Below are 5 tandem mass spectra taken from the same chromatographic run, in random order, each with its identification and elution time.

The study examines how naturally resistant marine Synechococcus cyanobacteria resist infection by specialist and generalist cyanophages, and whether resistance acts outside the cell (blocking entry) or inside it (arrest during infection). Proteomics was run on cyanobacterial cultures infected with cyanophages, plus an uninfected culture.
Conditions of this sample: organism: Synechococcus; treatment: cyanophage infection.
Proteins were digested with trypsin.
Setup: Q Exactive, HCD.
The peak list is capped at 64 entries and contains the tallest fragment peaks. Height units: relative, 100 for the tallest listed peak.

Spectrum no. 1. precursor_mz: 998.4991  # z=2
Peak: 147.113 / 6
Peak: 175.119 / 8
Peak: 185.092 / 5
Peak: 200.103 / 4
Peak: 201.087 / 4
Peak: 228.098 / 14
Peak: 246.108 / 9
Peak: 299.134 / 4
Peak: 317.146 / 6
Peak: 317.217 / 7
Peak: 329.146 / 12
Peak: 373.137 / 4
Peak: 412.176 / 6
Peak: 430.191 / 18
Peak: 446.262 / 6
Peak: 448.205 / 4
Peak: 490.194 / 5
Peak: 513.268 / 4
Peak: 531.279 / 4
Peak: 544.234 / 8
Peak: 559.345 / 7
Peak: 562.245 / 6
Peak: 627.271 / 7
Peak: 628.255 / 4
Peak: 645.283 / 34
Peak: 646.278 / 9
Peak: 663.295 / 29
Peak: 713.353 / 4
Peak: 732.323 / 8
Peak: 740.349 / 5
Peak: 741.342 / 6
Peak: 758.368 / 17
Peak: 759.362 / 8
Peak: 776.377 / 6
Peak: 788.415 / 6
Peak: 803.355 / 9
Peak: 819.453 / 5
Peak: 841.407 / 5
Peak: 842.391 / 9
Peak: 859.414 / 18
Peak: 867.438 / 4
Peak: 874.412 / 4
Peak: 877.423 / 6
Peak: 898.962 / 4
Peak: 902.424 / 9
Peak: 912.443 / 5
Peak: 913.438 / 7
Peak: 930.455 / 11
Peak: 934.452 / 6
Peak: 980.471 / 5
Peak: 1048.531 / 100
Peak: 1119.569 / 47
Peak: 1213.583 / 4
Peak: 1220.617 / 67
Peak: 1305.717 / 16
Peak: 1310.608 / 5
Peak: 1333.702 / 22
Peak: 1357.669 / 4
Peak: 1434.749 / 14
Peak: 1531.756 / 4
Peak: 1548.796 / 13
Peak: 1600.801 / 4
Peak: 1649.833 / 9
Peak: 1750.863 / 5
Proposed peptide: SSTTANTLTAPYNDLEAVK [95%]
Annotated peaks: y1 at 147.113 | int. EA at 201.087 | y3 at 317.217 | b5-H2O at 430.191 | y4 at 446.262 | b5 at 448.205 | int. PYND at 490.194 | b6-H2O at 544.234 | y5 at 559.345 | b6 at 562.245 | b7-H2O at 645.283 | b7 at 663.295 | int. PYNDLE at 732.323 | b8-H2O at 758.368 | b8 at 776.377 | y7 at 788.415 | b9-H2O at 859.414 | b9 at 877.423 | b10-H2O at 930.455 | y8-NH3 at 934.452 | y9 at 1048.531 | y10 at 1119.569 | y11 at 1220.617 | y12 at 1333.702 | y13 at 1434.749 | y14-NH3 at 1531.756 | y14 at 1548.796
Retention time: 150.1 min

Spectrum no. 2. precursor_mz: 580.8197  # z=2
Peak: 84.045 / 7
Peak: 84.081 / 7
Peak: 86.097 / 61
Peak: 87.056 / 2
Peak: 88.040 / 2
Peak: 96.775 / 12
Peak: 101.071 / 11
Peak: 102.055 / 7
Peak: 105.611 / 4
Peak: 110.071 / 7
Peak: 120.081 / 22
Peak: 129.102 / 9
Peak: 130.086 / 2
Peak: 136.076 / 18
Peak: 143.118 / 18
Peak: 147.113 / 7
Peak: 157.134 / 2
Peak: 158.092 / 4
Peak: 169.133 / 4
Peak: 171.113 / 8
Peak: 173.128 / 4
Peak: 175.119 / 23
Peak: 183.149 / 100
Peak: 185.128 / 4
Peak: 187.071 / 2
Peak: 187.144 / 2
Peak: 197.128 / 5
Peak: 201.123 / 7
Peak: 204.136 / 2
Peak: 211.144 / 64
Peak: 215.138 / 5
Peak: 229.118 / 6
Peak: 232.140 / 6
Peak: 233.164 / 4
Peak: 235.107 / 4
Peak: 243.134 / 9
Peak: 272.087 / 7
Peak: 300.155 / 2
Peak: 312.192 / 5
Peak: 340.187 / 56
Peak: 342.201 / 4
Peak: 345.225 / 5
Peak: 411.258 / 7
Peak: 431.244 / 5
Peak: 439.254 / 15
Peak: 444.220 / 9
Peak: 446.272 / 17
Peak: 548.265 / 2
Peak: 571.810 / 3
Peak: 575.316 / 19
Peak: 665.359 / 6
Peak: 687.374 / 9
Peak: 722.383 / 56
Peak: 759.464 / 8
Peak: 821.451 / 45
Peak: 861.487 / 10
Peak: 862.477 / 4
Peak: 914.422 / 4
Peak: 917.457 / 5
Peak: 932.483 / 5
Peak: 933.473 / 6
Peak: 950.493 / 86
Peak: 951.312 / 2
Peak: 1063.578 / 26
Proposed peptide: PLEVFETAVR [99%]
Annotated peaks: imm E-H2O at 84.045 | imm L/I at 86.097 | imm E at 102.055 | imm F at 120.081 | int. AV-CO at 143.118 | y1-NH3 at 158.092 | int. AV at 171.113 | y1 at 175.119 | a2 at 183.149 | int. EV-CO at 201.123 | b2 at 211.144 | int. LE-CO at 215.138 | int. EV at 229.118 | int. LE at 243.134 | a3 at 312.192 | b3 at 340.187 | int. LEV at 342.201 | y3 at 345.225 | a4 at 411.258 | b4 at 439.254 | y4 at 446.272 | parent-H2O 2+ at 571.810 | y5 at 575.316 | y6 at 722.383 | y7 at 821.451 | y8-H2O at 932.483 | y8-NH3 at 933.473 | y8 at 950.493 | y9 at 1063.578
Retention time: 144.0 min

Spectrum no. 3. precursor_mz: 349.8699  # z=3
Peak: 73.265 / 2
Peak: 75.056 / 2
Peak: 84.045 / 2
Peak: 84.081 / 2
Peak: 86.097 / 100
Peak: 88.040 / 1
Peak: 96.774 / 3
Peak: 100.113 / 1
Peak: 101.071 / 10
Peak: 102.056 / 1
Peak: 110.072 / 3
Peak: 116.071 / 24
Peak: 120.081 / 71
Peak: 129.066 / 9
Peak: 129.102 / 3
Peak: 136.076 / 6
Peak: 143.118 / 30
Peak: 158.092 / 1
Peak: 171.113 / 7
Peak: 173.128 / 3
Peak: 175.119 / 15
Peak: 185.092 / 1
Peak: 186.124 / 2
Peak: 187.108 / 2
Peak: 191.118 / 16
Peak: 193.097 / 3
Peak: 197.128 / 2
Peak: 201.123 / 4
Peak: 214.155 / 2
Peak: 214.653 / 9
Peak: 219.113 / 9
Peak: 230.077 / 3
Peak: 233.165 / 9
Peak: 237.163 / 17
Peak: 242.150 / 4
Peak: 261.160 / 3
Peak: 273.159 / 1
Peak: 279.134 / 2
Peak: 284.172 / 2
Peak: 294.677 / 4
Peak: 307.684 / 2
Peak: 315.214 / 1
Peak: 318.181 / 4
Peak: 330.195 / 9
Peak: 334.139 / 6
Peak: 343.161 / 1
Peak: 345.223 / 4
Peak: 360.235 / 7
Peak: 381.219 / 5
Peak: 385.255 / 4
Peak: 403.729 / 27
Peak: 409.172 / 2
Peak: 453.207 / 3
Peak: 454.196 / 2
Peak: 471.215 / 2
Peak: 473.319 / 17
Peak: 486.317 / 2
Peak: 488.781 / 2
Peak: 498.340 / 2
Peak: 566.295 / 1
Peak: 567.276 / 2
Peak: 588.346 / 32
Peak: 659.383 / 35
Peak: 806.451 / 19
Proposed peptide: AGIFADLK(cam)R [90%]
Annotated peaks: imm L/I at 86.097 | imm D at 88.040 | a2 at 101.071 | imm F at 120.081 | b2 at 129.066 | int. GI-CO at 143.118 | y1-NH3 at 158.092 | int. GI at 171.113 | y1 at 175.119 | int. FA-CO at 191.118 | a3 at 214.155 | int. FA at 219.113 | int. IF-CO at 233.165 | y3 2+ at 237.163 | b3 at 242.150 | int. IF at 261.160 | y4 2+ at 294.677 | int. GIF at 318.181 | y5 2+ at 330.195 | int. FAD at 334.139 | y2 at 360.235 | y6 2+ at 403.729 | y3 at 473.319 | y8 2+ at 488.781 | y4 at 588.346 | y5 at 659.383 | y6 at 806.451
Retention time: 109.9 min

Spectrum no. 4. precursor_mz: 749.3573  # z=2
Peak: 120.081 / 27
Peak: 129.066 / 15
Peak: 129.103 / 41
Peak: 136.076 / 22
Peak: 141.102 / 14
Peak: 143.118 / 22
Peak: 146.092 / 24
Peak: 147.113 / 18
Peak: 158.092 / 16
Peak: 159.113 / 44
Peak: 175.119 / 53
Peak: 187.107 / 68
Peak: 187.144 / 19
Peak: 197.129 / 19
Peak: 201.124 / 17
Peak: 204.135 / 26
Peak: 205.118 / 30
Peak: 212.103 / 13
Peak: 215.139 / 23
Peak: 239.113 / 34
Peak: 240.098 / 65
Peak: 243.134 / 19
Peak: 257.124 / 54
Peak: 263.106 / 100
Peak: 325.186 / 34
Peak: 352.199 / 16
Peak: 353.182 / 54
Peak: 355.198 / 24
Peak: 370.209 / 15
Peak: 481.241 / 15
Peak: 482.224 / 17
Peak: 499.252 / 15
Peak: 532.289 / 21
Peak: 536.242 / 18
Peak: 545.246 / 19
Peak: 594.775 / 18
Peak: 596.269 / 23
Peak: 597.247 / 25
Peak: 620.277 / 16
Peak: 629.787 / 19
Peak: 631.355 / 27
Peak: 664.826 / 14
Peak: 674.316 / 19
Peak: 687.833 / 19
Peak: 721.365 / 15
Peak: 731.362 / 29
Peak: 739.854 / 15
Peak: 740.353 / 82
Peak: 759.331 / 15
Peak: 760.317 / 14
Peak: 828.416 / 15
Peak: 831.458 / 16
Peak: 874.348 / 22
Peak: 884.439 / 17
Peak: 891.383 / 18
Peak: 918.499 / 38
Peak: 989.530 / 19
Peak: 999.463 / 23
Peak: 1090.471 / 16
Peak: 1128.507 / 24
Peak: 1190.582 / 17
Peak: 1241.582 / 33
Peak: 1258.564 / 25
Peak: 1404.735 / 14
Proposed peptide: QQIEDYDKSVSVS [99%]
Annotated peaks: imm Y at 136.076 | y2-H2O at 187.107 | y2 at 205.118 | int. IE-CO at 215.139 | b2-H2O at 239.113 | b2-NH3 at 240.098 | int. IE at 243.134 | b2 at 257.124 | b3-H2O at 352.199 | b3-NH3 at 353.182 | b3 at 370.209 | b4-H2O at 481.241 | b4-NH3 at 482.224 | b4 at 499.252 | b9-H2O 2+ at 545.246 | b10-H2O 2+ at 594.775 | b5-H2O at 596.269 | b5-NH3 at 597.247 | b12-H2O 2+ at 687.833 | parent-H2O 2+ at 740.353 | b6-H2O at 759.331 | b6-NH3 at 760.317 | y8 at 884.439 | y9 at 999.463 | b9-NH3 at 1090.471 | y10 at 1128.507 | y11 at 1241.582
Retention time: 101.6 min

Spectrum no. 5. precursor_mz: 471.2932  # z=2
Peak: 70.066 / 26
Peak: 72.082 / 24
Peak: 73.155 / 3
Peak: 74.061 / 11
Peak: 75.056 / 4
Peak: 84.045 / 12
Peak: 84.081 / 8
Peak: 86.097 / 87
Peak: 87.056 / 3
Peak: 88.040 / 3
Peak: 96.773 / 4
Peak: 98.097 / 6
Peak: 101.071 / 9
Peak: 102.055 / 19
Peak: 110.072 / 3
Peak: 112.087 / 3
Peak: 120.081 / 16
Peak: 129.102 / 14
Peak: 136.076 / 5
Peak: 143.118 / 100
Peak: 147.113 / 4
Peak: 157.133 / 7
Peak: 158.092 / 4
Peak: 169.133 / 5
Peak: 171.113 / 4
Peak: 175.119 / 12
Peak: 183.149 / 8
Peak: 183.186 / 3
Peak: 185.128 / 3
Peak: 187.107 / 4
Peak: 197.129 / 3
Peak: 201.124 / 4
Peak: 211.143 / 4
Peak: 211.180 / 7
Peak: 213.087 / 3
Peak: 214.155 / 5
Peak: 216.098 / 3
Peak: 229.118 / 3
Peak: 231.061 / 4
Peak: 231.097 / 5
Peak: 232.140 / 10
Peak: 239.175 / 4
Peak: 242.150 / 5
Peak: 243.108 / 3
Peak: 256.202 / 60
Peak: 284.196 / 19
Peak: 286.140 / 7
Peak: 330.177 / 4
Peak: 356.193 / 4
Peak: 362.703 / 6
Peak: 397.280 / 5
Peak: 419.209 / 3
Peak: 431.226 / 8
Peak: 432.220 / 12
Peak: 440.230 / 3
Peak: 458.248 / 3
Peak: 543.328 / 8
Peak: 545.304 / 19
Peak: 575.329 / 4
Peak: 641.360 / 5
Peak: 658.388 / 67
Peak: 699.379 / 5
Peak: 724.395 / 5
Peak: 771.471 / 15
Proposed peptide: (cam)-IILLAEGR [85%]
Annotated peaks: imm E-H2O at 84.045 | imm L/I at 86.097 | imm E at 102.055 | imm R-NH3 at 112.087 | a1 at 143.118 | int. LA-CO at 157.133 | y1-NH3 at 158.092 | b1 at 171.113 | y1 at 175.119 | int. LA at 185.128 | y2 at 232.140 | a2 at 256.202 | b2 at 284.196 | b3 at 397.280 | y4 at 432.220 | y5 at 545.304 | y6-NH3 at 641.360 | y6 at 658.388 | y7 at 771.471
Retention time: 122.7 min